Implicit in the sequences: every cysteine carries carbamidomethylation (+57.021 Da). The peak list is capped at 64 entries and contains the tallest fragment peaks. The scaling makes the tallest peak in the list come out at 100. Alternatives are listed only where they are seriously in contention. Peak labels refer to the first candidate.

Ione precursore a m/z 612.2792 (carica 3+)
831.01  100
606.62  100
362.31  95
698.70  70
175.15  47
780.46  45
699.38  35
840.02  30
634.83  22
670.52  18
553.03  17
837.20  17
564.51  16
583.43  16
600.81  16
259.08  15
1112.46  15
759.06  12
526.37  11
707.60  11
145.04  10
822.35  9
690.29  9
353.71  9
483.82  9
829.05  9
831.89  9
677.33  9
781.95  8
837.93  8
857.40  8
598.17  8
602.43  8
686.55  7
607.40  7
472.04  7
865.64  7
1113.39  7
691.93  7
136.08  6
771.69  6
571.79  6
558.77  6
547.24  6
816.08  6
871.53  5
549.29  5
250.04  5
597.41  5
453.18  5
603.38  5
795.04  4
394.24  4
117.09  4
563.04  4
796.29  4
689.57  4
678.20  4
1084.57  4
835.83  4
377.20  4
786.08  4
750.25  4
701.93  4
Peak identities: y1 at 175.15 | y3 at 453.18 | y5²⁺ at 362.31 | y12²⁺ at 707.60 | y12³⁺ at 472.04 | y13³⁺ at 526.37 | y14³⁺ at 564.51 | y15³⁺ at 583.43 | b2 at 145.04 | b3 at 259.08 | b11 at 1112.46 | b13²⁺ at 691.93 | b15²⁺ at 831.01 | y9-H2O²⁺ at 553.03 | a2 at 117.09 | b15-NH3²⁺ or b15-H2O²⁺ at 822.35 | prec-H2O³⁺ at 606.62 | immonium Y at 136.08 | b11 13C at 1113.39
Potential peptides:
1. SGNYGAYRGGENRYDR - 90%
Mods: none
Monoisotopic mass: 1833.8143 Da
Precursor error: +0.8 ppm
Explained intensity: 51%
Cleavages seen: 7 of 15
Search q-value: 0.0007
From protein: DUF2171 domain-containing protein (N4G62_07690, A0ABU5LPN5)
Residues: 108-123
Order not fixed by the main ion series: G5-E11, N12-R13, Y14-D15

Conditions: Species in the dataset: Rhizobium sp. Leaf68 and Sphingomonas sp. Leaf257. Digestion protease: trypsin. Spectra from Orbitrap Fusion, fragmentation method HCD. Expect fragment mass errors of up to 0.5 m/z.